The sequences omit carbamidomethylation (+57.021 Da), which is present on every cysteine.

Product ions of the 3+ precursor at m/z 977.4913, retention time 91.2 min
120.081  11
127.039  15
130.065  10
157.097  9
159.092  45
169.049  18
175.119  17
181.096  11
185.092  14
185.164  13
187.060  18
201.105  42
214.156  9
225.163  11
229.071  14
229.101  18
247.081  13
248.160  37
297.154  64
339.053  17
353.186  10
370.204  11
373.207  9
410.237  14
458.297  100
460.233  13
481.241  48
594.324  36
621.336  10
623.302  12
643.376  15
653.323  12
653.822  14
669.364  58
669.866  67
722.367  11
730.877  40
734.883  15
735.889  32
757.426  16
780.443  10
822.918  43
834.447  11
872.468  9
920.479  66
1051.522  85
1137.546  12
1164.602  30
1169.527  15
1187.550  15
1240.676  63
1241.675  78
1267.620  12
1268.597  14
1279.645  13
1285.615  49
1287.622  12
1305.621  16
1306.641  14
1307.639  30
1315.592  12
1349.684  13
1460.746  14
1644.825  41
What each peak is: 248.160 y(2) +TK, 458.297 y(4) +PI, 643.376 y(6) +GQ, 757.426 y(7) +N, 920.479 y(8) +Y, 1051.522 y(9) +M, 1164.602 y(10) +I, 1460.746 y(13) +PAQ, 730.877 y(13)²⁺, 1644.825 y(15) +PS, 822.918 y(15)²⁺, 872.468 y(16)²⁺ +V, 1285.615 b(13), 370.204 y(7)-H2O²⁺, 722.367 y(13)-NH3²⁺, 1169.527 b(12)-NH3, 1267.620 b(13)-H2O, 1268.597 b(13)-NH3, 297.154 int(PAQ), 410.237 int(PAQI), 481.241 int(PSPAQ), 594.324 int(PSPAQI)
Best candidate: MGQLGLGNQTDAVPSPAQIMYNGQPITK with an M+1 precursor
Confidence: 90%
Modifications: none | Formula: C126H205N35O41S2 | Species: Homo sapiens | Precursor neutral mass: 2929.452 Da (M+1 peak) | Order not fixed by the main ion series: M1-A12, P14-S15, P16-Q18, G23-Q24, P25-I26, T27-K28

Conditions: The sample material stems from Homo sapiens. The sample: strain: HEK293; material: cells; method: affinity purification LC-MS/MS, Q Exactive; treatment: GST control bait. Digested with trypsin. Note that fragmentation was by HCD.